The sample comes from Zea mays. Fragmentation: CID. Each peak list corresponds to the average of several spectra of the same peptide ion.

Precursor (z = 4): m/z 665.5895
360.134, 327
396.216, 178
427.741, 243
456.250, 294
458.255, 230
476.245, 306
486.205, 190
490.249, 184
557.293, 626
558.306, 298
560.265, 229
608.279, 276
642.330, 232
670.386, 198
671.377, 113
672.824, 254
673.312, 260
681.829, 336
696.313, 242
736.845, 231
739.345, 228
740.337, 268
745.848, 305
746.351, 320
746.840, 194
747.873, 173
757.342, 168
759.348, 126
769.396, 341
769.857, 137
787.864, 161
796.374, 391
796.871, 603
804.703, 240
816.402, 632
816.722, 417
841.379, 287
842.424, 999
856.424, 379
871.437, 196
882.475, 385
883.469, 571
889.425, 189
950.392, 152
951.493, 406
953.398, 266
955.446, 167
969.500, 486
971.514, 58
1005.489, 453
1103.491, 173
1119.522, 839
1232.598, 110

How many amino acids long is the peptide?
It has 25 residues.

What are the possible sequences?
  VISFHGAGLSVTEEINYGDITAHTK, probability 0.99

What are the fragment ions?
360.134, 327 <internal-TEE>
396.216, 178 <n/a>
427.741, 243 <n/a>
456.250, 294 <y4>
458.255, 230 <n/a>
476.245, 306 <b10-H2O²⁺>
486.205, 190 <internal-EEIN>
490.249, 184 <n/a>
557.293, 626 <y5>
558.306, 298 <y5+i>
560.265, 229 <y10²⁺>
608.279, 276 <y11-NH3²⁺>
642.330, 232 <n/a>
670.386, 198 <y6>
671.377, 113 <n/a>
672.824, 254 <y12-NH3²⁺>
673.312, 260 <n/a>
681.829, 336 <n/a>
696.313, 242 <n/a>
736.845, 231 <y13-H2O²⁺>
739.345, 228 <n/a>
740.337, 268 <n/a>
745.848, 305 <y13²⁺>
746.351, 320 <y13²⁺+i>
746.840, 194 <n/a>
747.873, 173 <n/a>
757.342, 168 <n/a>
759.348, 126 <n/a>
769.396, 341 <b8>
769.857, 137 <n/a>
787.864, 161 <y14-NH3²⁺>
796.374, 391 <y14²⁺>
796.871, 603 <y14²⁺+i>
804.703, 240 <b23³⁺>
816.402, 632 <y23³⁺>
816.722, 417 <n/a>
841.379, 287 <n/a>
842.424, 999 <y8>
856.424, 379 <n/a>
871.437, 196 <n/a>
882.475, 385 <b9>
883.469, 571 <n/a>
889.425, 189 <y16²⁺>
950.392, 152 <n/a>
951.493, 406 <b10-H2O>
953.398, 266 <n/a>
955.446, 167 <n/a>
969.500, 486 <b10>
971.514, 58 <n/a>
1005.489, 453 <y9>
1103.491, 173 <n/a>
1119.522, 839 <y10>
1232.598, 110 <y11>

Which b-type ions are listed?
b8, b9, b10 and b23.

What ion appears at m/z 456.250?
The m/z 456.250 peak is y4, meaning the last 4 residues (AHTK), charge 1+.